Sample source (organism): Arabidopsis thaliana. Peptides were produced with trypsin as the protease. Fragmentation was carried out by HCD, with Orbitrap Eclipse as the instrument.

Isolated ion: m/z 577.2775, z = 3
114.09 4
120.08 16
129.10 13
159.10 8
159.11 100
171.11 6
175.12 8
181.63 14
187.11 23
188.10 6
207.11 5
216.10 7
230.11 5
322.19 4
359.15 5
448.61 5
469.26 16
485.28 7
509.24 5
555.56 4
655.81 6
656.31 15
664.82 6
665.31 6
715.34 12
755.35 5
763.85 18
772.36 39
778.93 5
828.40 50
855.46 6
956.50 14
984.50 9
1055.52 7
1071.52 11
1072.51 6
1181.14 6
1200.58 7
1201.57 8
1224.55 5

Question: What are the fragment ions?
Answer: 175.12 = y1 +R, 322.19 = y2 +F, 469.26 = y3 +F, 828.40 = y6 +PFD, 956.50 = y7 +K, 1071.52 = y8 +D, 1200.58 = y9 +E, 664.82 = y10^2+ +Q, 715.34 = y11^2+ +T, 772.36 = y12^2+ +N, 187.11 = b2 +SV, 655.81 = y10-18^2+, 656.31 = y10-17^2+, 763.85 = y12-17^2+, 159.11 = a2, 188.10 = int. NT-28, 216.10 = int. NT, 230.11 = int. TQ, 359.15 = int. TQE, 120.08 = immonium F, 665.31 = y10^2+ isotope

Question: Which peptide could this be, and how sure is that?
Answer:
* SVNTQEDKPFDFFR - 0.99

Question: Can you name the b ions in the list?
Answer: b2.

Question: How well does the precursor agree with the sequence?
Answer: Calculation gives m/z 577.2775, hence an error of 0.0 ppm.

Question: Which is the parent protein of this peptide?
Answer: S-adenosylmethionine carrier 1, chloroplastic/mitochondrial (SAMC1, Q94AG6), residues 39 to 52; the same sequence is also encoded elsewhere (other genes: 2).

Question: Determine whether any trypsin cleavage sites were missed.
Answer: None were missed.